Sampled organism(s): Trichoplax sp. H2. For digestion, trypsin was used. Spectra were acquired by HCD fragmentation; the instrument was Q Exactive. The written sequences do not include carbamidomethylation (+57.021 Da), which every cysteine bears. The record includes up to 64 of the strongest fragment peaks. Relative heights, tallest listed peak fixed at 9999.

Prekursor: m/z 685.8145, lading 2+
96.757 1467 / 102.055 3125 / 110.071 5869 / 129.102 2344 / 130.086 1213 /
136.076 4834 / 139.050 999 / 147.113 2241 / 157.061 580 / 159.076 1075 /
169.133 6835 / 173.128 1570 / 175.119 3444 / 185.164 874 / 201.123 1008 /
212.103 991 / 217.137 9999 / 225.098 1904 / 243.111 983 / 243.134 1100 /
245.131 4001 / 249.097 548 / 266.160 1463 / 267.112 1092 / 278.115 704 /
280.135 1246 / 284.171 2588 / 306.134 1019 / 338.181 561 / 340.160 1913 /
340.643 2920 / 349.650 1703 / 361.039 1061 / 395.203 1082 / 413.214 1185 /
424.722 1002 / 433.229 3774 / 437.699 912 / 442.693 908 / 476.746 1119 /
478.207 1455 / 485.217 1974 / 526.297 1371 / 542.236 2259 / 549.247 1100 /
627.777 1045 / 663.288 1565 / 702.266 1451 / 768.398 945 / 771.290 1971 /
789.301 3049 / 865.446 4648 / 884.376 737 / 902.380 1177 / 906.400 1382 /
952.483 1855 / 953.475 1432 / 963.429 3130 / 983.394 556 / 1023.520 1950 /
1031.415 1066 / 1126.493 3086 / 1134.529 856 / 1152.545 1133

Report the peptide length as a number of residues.
13 amino acid residues.

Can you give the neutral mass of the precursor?
1369.614 Da = 2 × (m/z − 1.00728).

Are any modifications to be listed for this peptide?
None.

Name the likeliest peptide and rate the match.
IMYGGSVNAGNCK
Reliability: 99%

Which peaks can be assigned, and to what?
129.102 is y(1)-18 | 130.086 is y(1)-17 | 136.076 is immonium Y | 147.113 is y(1) | 217.137 is a(2) | 243.111 is NAG internal | 245.131 is b(2) | 278.115 is YGG internal | 478.207 is y(4) | 549.247 is y(5) | 663.288 is y(6) | 906.400 is y(9) | 963.429 is y(10) | 1126.493 is y(11)
Probably mixed in: HSLM[+15.9949]GCSIEASPNQIEHK [z=3] - 225.098 is b(2) | 284.171 is y(2) | 338.181 is b(3) | 413.214 is y(3) | 485.217 is b(4) | 526.297 is y(4) | 542.236 is b(5) | 702.266 is b(6) | 768.398 is y(6) | 789.301 is b(7) | 865.446 is y(7) | 902.380 is b(8) | 952.483 is y(8) | 1023.520 is y(9)